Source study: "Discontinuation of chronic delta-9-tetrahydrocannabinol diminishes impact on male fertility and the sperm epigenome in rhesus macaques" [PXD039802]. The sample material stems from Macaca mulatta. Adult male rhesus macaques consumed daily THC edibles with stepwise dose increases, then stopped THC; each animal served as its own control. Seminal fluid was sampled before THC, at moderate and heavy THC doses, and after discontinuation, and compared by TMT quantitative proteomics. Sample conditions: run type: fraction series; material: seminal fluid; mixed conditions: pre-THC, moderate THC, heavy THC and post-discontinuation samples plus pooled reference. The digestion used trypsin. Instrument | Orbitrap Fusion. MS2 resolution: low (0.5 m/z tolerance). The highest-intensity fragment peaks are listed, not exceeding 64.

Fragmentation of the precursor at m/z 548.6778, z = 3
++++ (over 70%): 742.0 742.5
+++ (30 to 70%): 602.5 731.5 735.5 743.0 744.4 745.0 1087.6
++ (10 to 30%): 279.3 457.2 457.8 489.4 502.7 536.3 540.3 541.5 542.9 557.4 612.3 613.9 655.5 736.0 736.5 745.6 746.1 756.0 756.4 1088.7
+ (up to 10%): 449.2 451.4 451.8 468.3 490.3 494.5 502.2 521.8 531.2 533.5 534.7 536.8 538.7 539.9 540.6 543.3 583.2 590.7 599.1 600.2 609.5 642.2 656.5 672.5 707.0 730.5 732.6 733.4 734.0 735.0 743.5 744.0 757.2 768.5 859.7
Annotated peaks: 557.4 is y4, 279.3 is y4^2, 672.5 is y5 +D, 457.2 is y7^2 +QI, 521.8 is y8^2 +E, 613.9 is y10^2 +AL, 489.4 is b2 +[TMTpro]-LA, 602.5 is b3 +L, 731.5 is b4 +E, 859.7 is b5 +Q, 1087.6 is b7 +ID, 735.5 is b10^2 +LIR, 768.5 is y6-NH3, 542.9 is precursor-H2O^3, 490.3 is b2 13C, 732.6 is b4 13C, 1088.7 is b7 13C
Candidate: [TMTpro]-LALEQIDLIRR
Assignment confidence: 0.99
PTMs: a TMTpro tag on the N-terminus
Theoretical neutral mass: 1643.0055 Da
Precursor mass error: +3.7 ppm
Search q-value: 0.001
Measured neutral mass: 1643.012 Da
Residues whose order the peaks leave open: L8-R10